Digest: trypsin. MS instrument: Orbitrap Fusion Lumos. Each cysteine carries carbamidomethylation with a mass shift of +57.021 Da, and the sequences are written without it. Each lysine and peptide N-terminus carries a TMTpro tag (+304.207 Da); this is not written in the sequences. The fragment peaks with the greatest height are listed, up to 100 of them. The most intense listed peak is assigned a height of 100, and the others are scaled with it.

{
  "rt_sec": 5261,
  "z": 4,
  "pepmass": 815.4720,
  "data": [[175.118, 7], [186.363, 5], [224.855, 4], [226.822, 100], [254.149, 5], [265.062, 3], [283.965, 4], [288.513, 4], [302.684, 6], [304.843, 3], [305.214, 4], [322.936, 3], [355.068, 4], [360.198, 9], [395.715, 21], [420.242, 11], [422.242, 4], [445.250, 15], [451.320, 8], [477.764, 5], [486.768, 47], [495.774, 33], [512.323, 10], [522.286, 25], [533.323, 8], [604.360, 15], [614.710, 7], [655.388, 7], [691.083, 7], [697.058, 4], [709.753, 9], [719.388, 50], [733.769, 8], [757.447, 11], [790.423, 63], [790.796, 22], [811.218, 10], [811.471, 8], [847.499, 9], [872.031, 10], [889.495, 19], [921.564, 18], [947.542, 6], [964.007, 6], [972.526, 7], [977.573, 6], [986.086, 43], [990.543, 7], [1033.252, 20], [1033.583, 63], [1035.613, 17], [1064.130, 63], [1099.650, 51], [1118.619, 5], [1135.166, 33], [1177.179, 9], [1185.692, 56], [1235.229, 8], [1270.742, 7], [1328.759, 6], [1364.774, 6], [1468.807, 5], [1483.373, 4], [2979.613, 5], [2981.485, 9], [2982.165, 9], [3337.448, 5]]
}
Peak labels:
175.118: y1
305.214: intact tag
420.242: b1
512.323: y9^2
533.323: b2
604.360: b3
614.710: y14^3
655.388: y6
709.753: y17^3
719.388: b4
790.423: b5
790.796: y20^3
811.218: p-NH3^4
811.471: p-NH3^4 M+1
847.499: y22^3
872.031: y13^2
889.495: b6
921.564: y14^2
972.526: b7-H2O
977.573: y15-NH3^2
986.086: y15^2
990.543: b7
1035.613: y16^2
1064.130: y17^2
1099.650: y18^2
1118.619: b17^2
1135.166: y19^2
1177.179: y20-NH3^2
1185.692: y20^2
1235.229: y21^2
1270.742: y22^2
Ranked matches: {"DIADAVTAAGVEVAKSEVRLPNGVLR": "secure"}
Molecular formula: C130[13C]14H246N36[15N]4O44
Calculated mass: 3257.8593 Da
Precursor mass error: -0.1 ppm
Cleavages seen: 16 of 25
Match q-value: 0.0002